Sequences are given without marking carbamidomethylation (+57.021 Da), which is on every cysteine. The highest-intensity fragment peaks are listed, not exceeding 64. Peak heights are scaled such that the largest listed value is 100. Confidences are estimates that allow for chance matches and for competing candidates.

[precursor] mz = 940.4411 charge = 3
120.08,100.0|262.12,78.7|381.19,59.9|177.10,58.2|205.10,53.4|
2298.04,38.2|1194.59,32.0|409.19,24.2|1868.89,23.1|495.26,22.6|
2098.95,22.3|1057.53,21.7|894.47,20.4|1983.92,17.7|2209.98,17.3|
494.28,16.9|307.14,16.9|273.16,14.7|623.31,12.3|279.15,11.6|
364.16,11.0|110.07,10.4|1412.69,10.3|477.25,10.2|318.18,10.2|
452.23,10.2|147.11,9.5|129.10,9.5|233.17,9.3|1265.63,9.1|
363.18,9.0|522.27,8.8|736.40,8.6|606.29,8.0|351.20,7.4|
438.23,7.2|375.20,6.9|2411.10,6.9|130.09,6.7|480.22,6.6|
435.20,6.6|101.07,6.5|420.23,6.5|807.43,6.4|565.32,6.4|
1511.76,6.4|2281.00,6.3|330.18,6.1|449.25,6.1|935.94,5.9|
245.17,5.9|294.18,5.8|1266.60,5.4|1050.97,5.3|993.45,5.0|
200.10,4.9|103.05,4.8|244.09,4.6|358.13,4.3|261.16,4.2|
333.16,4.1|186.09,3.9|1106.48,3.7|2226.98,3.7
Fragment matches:
imm. F: 120.08
b3: 262.12
a4: 381.19
a2: 177.10
b2: 205.10
y11: 1194.59
b4: 409.19
y18: 1868.89
y5: 495.26
y10: 1057.53
y9: 894.47
a5: 494.28
y6: 623.31
imm. H: 110.07
y13: 1412.69
internal GFI: 318.18
y1: 147.11
y1-18: 129.10
internal FI-28: 233.17
y12: 1265.63
b5: 522.27
y7: 736.40
y6-17: 606.29
y3: 351.20
y4: 438.23
y1-17: 130.09
imm. Q: 101.07
y8: 807.43
y14: 1511.76
y2: 294.18
internal AQ: 200.10
internal QD: 244.09
internal QDN: 358.13
internal FI: 261.16
internal GQ: 186.09
Putative peptide: GFGFIAQDNGGQDVFAHYSAIQGSGFK at M+1
Conf.: high, 90%
Mods: none
Formula: C128H180N34O39
Intensity explained: 71%
Backbone bonds with an ion: 19 of 26
Order taken from the database: G1-F2, A6-N9, G10-D13

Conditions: Protease used: trypsin. Instrument for these spectra: Q Exactive. Fragment m/z values are singly charged equivalents where a charge could be assigned, and as recorded otherwise.